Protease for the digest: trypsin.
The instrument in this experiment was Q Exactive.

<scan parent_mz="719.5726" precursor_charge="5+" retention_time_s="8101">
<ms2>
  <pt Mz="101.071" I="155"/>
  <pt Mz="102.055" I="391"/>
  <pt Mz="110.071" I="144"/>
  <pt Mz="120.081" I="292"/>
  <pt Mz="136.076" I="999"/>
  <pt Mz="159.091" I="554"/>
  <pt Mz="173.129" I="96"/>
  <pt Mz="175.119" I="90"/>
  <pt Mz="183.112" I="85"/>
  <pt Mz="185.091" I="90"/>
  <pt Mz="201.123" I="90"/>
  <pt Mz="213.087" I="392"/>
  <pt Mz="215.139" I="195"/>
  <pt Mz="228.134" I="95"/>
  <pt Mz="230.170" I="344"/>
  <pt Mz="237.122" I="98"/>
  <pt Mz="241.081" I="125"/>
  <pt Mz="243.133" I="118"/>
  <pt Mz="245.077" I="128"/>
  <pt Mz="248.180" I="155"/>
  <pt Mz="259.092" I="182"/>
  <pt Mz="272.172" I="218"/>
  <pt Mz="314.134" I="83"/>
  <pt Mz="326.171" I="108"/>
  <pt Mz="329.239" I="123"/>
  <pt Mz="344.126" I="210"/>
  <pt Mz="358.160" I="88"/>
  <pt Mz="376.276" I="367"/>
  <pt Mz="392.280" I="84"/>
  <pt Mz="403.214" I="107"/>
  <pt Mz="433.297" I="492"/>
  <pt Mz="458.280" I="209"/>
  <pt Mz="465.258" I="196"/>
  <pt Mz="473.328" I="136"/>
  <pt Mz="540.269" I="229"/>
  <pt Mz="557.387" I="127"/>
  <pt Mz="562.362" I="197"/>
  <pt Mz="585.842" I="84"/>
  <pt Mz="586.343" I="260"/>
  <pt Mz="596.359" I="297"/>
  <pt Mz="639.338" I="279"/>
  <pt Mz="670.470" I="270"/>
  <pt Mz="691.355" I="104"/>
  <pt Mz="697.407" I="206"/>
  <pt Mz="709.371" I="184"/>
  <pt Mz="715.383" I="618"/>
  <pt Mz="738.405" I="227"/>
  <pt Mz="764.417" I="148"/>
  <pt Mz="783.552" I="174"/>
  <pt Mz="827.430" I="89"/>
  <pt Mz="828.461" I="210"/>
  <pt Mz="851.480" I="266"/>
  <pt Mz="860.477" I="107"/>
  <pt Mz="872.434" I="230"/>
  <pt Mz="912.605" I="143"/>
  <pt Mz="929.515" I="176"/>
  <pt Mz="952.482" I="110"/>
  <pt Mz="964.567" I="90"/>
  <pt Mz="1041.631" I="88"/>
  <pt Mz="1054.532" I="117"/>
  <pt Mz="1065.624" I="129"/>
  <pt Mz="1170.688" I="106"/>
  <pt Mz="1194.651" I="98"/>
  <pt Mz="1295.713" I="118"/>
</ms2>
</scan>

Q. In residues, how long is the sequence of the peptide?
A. Peptide length = 28 residues.

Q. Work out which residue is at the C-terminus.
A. R (arginine).

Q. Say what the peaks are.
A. b4 715.383 | Imm-W 159.091 | Imm-E 102.055 | cleaved tag 230.170 | y5 639.338 | y7 851.480 | b3 586.343 | y4 540.269 | y6 738.405 | y2 272.172 | b5 828.461 | PDM internal 344.126 | b2 458.280 | b6 929.515 | Imm-Q 101.071 | Imm-H 110.071 | y9 1065.624 | b1 329.239 | y11 1295.713 | y3 403.214 | y10 1194.651 | y1 175.119 | y8 964.567 | LDE internal 358.160 | TPD internal 314.134

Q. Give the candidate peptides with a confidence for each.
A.
#1 [TMT6plex]-VEQELTPDMLQEWLDELTETLLVVHMPR (near certain, 99%)